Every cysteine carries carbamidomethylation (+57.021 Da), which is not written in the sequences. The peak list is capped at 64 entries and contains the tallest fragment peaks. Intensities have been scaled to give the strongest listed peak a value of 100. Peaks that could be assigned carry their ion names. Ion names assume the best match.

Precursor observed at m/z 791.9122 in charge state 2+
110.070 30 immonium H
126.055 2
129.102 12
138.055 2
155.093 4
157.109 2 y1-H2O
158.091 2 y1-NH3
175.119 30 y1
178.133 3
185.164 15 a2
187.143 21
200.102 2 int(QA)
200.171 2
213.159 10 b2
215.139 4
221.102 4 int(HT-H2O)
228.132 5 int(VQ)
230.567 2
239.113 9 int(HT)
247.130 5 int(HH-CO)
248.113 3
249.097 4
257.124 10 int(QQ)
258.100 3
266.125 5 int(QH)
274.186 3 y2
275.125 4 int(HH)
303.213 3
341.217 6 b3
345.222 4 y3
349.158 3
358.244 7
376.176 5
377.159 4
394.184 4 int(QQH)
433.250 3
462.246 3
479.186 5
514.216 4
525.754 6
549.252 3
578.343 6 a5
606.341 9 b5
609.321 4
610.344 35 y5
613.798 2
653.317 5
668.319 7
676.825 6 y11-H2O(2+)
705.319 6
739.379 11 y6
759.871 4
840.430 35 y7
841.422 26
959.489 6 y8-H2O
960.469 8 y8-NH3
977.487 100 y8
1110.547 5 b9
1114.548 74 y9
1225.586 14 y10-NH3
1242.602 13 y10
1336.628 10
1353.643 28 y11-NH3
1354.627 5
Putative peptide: IVQQHHTEHQAVR, probability 99%
Modifications: none; Elemental formula: C67H107N25O20; Calculated monoisotopic mass: 1581.8124 Da; Precursor error: -1.6 ppm; Bond coverage: 11 of 12; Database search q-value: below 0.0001; From protein: Putative atlastin (G4VPP5); Position in protein: 220-232; Residues whose order the peaks leave open: I1-V2

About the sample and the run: In terms of species, the sample is from Schistosoma mansoni. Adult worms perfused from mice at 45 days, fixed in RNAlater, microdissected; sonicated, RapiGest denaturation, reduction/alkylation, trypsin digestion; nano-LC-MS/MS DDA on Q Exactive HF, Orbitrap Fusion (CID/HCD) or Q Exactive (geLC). Enzymatic digestion was performed using trypsin.